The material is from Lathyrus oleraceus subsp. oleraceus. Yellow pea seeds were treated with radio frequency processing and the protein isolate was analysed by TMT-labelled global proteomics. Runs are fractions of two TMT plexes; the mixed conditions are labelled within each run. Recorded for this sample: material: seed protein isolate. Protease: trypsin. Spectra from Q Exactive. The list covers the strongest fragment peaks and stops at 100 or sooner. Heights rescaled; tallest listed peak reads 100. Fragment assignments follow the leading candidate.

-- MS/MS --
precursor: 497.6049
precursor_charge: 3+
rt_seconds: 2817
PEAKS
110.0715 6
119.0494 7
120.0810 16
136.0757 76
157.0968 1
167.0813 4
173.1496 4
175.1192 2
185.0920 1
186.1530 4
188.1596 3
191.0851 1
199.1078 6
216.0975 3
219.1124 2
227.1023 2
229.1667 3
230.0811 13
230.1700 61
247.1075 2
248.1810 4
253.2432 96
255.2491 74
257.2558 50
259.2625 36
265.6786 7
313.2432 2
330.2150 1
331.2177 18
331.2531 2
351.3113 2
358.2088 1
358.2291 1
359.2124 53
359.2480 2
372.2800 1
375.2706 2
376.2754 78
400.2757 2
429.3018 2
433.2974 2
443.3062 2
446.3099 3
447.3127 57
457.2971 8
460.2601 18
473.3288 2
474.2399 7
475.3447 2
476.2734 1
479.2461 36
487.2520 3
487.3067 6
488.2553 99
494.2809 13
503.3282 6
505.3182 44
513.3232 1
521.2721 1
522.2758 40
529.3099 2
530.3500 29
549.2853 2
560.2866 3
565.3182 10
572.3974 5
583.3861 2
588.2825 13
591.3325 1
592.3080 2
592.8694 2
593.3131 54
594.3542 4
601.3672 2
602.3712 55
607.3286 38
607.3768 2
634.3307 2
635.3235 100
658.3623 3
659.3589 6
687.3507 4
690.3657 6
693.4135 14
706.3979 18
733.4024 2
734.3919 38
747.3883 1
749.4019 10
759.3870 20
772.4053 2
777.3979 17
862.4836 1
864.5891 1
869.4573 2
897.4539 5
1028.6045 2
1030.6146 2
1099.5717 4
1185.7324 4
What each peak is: y1 = 376.2754, y2 = 447.3127, b1 = 359.2124, b2 = 488.2553, b3 = 635.3235, b4 = 734.3919, b5 = 897.4539, y1-NH3 = 359.2480, y2-H2O = 429.3018, y3-CH4SO = 530.3500, y4-CH4SO = 693.4135, a1 = 331.2177, a2 = 460.2601, a3 = 607.3286, a4 = 706.3979, a5 = 869.4573, p-CH4SO+++ = 476.2734, immonium F = 120.0810, immonium Y = 136.0757, tag ion = 230.1700
Putative peptide: [+229.1629]-EEFVYM[+15.9949]AK[+229.1629] - very high, 99%
Modifications: a TMT 6/10/11-plex tag on the N-terminus, oxidation on M6 and a TMT 6/10/11-plex tag on K8
Elemental formula: C63[13C]8H109N11[15N]2O19S
Explained intensity: 49%
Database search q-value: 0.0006
Measured neutral mass: 1489.793 Da
Stretches of unproven order: none
Further peaks fit a co-eluting peptide: [+229.1629]-EYAPSIPEK[+229.1629] (3+, m/z 497.95): y2 = 505.3182, b2 = 522.2758, b3 = 593.3131, y3 = 602.3712, b4 = 690.3657, b5 = 777.3979